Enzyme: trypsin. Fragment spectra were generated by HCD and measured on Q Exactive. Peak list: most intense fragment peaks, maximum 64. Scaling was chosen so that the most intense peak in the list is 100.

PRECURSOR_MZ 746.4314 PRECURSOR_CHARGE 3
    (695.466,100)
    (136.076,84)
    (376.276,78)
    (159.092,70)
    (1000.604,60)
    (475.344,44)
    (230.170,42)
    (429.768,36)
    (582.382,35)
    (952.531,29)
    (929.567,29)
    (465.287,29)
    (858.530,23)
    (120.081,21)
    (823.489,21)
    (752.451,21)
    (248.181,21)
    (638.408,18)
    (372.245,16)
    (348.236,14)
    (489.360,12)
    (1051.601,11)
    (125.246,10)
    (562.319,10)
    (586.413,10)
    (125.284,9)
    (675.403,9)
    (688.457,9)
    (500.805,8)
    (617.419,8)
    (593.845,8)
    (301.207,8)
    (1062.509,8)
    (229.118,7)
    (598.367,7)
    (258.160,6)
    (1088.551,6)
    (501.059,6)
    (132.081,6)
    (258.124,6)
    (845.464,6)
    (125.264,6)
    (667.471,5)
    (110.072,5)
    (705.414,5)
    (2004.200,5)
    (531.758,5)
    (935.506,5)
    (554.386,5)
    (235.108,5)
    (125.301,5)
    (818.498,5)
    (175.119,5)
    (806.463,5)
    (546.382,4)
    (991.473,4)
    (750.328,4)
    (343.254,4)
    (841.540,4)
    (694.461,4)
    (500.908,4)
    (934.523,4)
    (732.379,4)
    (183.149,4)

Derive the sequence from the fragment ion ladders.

With a charge of 3+, the precursor at m/z 746.4314 amounts to 2236.272 Da as a neutral molecule.

Series: y; read from: C-terminus; start: water plus a proton (19.018):
y1 376.276: +357.258 = K(+229.16)
y2 475.344: +99.068 = V
y3 638.408: +163.064 = Y
y4 752.451: +114.043 = N
y5 823.489: +71.038 = A
y6 952.531: +129.042 = E
y7 1051.601: +99.070 = V
Step from the final y ion to the whole peptide (MH+): 1185.68 = a gap of unknown composition

Reading the b ions from the N-terminus, with a proton (1.007) as the start:
b1 301.207: +300.200 = A with the terminal +229.16
b2 372.245: +71.038 = A
b4 582.382: +210.137 = a gap that could be L/I + P
b5 695.466: +113.084 = L/I
b6 858.530: +163.064 = Y
b7 929.567: +71.037 = A
b8 1000.604: +71.037 = A

Joining the ladders at b 1000.604 and y 1051.601: 186.08 = W

These singly charged ions give only part of the sequence: [TMT6plex]-AA<210.137>LYAAWVEANYVK[TMT6plex]. L = Leu or Ile.

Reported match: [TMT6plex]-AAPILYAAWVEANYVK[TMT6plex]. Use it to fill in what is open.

PI weighs 210.137, for the gap of 210.137.
Calculated mass 2236.266 Da; observed 2236.272 Da.

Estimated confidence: 99%
Peak assignments:
ion	m/z
y1	376.276
y2	475.344
y3	638.408
y4	752.451
y5	823.489
y6	952.531
y7	1051.601
b1	301.207
b2	372.245
b4	582.382
b5	695.466
b6	858.530
b7	929.567
b8	1000.604
y5-NH3	806.463
y6-H2O	934.523
y6-NH3	935.506
a4	554.386
a5	667.471
int VE	229.118
int YA	235.108
int AW	258.124
Imm-Y	136.076
Imm-W	159.092
whole tag	230.170